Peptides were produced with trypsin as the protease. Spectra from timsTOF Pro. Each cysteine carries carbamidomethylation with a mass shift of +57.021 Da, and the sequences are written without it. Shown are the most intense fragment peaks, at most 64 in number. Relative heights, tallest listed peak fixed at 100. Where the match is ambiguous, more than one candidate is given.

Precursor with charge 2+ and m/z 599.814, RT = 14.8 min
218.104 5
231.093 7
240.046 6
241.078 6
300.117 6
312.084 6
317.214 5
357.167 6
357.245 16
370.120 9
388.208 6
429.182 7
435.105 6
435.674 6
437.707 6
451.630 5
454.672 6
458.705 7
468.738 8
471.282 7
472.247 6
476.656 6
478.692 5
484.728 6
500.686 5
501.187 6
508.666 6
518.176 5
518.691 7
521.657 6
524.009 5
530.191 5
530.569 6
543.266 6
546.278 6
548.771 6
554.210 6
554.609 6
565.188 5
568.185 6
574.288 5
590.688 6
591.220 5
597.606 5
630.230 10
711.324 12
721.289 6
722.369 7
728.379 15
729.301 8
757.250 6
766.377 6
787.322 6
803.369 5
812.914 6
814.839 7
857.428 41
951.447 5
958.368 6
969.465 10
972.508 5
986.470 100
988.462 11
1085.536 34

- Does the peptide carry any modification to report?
  Modifications to report: none.

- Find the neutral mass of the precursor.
  Evaluating 2 × (m/z − 1.00728) gives 1197.613 Da.

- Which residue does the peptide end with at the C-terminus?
  Lysine, written K.

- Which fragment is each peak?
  {"357.245": "y3", "728.379": "y6", "857.428": "y7", "986.470": "y8", "1085.536": "y9", "543.266": "y9^2", "484.728": "y8-H2O^2", "501.187": "EEQN internal"}

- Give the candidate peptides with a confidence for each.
  IVEEEQNPLK (99%)

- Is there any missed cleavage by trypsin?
  None.